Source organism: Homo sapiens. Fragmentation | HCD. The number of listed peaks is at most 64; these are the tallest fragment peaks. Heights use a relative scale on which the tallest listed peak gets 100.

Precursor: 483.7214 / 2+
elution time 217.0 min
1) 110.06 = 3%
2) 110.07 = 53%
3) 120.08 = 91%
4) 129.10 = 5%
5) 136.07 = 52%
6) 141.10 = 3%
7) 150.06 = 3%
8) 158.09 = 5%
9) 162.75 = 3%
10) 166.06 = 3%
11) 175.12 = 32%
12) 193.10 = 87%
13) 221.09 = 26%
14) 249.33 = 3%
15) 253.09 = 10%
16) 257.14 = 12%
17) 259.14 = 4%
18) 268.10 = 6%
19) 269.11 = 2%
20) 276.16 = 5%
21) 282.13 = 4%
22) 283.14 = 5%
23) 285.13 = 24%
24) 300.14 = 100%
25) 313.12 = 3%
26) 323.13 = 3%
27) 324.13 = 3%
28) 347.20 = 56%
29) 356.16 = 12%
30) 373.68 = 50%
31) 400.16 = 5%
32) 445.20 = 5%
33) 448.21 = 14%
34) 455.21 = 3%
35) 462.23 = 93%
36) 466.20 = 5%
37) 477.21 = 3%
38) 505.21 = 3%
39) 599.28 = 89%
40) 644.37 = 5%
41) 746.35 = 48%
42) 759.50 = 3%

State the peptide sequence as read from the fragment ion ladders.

Precursor at m/z 483.7214 and 2+, hence neutral mass 965.428 Da.

Start at 19.018 (water plus a proton) and follow the y series from the C-terminus:
y1 175.12: +156.10 = R
y2 276.16: +101.04 = T
y3 347.20: +71.04 = A
y4 462.23: +115.03 = D
y5 599.28: +137.05 = H
y6 746.35: +147.07 = F
Beyond the last y ion, up to the whole peptide (MH+): 220.09 = a gap, perhaps G + Y

b-ion ladder, read starting at the N-terminus, from a single proton (1.007):
b2 221.09: +220.08 = a gap, perhaps G + Y
b4 505.21: +284.12 = a gap, perhaps F + H

Result: <220.08>FHDATR, incomplete where a mass is shown.

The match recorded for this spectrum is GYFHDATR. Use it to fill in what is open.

- GY: calculated 220.085, observed 220.08
Total: 965.436 Da calculated, 965.428 Da from the precursor.

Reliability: 99%
Interpreted peaks: 175.12 [y1], 276.16 [y2], 347.20 [y3], 462.23 [y4], 599.28 [y5], 300.14 [y5^2], 746.35 [y6], 373.68 [y6^2], 455.21 [y7^2], 221.09 [b2], 505.21 [b4], 158.09 [y1-NH3], 259.14 [y2-NH3], 445.20 [y4-NH3], 193.10 [a2], 253.09 [internal-HD], 257.14 [internal-FH-CO], 285.13 [internal-FH], 400.16 [internal-FHD], 110.07 [immonium H], 120.08 [immonium F], 136.07 [immonium Y]